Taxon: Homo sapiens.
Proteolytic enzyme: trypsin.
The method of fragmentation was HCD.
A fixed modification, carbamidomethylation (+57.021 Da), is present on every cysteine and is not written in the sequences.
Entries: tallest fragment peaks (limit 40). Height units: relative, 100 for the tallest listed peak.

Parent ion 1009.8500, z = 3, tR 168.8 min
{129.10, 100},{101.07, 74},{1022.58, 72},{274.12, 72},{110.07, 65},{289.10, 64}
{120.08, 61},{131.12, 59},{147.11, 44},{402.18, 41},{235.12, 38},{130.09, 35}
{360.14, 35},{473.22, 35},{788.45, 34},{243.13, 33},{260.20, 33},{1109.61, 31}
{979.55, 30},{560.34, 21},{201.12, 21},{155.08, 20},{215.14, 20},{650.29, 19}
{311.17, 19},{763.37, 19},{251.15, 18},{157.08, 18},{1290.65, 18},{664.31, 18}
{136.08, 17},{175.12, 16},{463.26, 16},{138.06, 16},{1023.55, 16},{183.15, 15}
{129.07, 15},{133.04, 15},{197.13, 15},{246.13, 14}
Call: LCQAFENGKELVELSQASPHDISNVLK with an M+1 precursor (prob. 85%)
Modified residues: only the fixed ones
Calculated monoisotopic mass: 3025.5179 Da
Backbone bonds with an ion: 9 of 26
Residues the ladder does not order: L1-C2, F5-A17, S18-P19, D21-I22, S23-V25
Marked peaks: 101.07 [imm. Q], 110.07 [imm. H], 120.08 [imm. F], 129.10 [y1-H2O], 130.09 [y1-NH3], 133.04 [imm. C(cam)], 147.11 [y1], 201.12 [LS internal], 215.14 [EL-CO internal], 235.12 [PH internal], 243.13 [EL internal], 246.13 [a2], 260.20 [y2], 274.12 [b2], 289.10 [CQ internal], 360.14 [CQA internal], 402.18 [b3], 463.26 [y8++], 473.22 [b4], 560.34 [y5], 664.31 [PHDISN internal], 788.45 [y7], 1109.61 [y10]